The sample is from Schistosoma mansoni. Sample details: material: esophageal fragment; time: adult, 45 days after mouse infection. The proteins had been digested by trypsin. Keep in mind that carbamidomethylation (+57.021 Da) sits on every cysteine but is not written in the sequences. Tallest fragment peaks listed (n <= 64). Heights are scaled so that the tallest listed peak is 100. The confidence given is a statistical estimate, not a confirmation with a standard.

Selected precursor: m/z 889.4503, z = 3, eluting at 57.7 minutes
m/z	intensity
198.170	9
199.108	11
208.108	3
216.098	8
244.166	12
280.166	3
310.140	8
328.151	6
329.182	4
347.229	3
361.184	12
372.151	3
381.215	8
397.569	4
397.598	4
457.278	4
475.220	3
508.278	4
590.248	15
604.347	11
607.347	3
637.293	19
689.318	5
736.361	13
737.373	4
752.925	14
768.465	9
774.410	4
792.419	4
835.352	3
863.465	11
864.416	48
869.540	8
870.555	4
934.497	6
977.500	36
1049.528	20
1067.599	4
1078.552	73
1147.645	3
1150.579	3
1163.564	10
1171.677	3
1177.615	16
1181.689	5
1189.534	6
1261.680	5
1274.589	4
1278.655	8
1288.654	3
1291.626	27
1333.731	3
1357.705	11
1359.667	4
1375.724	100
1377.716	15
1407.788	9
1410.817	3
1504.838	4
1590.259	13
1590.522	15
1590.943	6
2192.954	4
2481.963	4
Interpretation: KSQIFSTAADNQPTVTIQVFEGER, confident
Elemental formula: C116H184N32O40
Precursor mass error: -2.1 ppm
Matched intensity: 66%
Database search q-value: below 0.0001
Source protein: Putative heat shock protein 70 (Hsp70) (G4V910)
Residues: 442-465
Organism: Schistosoma mansoni
Ions assigned:
mz,ion
361.18,y3
637.29,y5
736.36,y6
864.42,y7
977.50,y8
1078.55,y9
1177.62,y10
1278.66,y11
1375.72,y12
457.28,b4
604.35,b5
792.42,b7
863.47,b8
934.50,b9
1049.53,b10
1163.56,b11
1291.63,b12
310.14,y5-H2O(2+)
1357.71,y12-H2O
199.11,b2-NH3
774.41,b7-H2O
1274.59,b12-NH3
216.10,SQ internal
329.18,SQI internal
372.15,AADN internal